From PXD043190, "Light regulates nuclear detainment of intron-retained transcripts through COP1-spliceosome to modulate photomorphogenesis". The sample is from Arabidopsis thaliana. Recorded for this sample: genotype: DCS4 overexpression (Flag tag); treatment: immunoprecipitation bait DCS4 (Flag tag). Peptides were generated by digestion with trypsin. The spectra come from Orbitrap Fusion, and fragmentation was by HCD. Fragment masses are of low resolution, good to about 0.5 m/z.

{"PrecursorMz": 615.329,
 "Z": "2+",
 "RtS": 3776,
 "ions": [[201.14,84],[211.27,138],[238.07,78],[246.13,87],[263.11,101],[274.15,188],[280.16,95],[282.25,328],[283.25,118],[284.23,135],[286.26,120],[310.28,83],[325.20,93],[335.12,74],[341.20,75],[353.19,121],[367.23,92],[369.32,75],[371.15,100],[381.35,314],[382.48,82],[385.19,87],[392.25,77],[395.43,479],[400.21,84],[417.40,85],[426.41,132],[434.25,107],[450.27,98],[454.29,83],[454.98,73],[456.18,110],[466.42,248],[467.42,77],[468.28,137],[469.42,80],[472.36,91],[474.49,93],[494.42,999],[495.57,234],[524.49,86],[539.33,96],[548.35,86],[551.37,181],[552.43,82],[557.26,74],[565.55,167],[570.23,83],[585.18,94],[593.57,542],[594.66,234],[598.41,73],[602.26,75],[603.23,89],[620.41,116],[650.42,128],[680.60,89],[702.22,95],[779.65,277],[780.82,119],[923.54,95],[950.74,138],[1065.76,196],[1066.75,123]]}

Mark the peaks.
280.16 y2, 310.28 b3, 381.35 b4, 494.42 b5, 593.57 b6, 650.42 b7, 779.65 b8, 950.74 b10, 434.25 y4-NH3, 282.25 a3, 466.42 a5, 382.48 b4 isotope, 495.57 b5 isotope, 594.66 b6 isotope, 780.82 b8 isotope

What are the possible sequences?
VPIALVGENGNF
How sure: 99%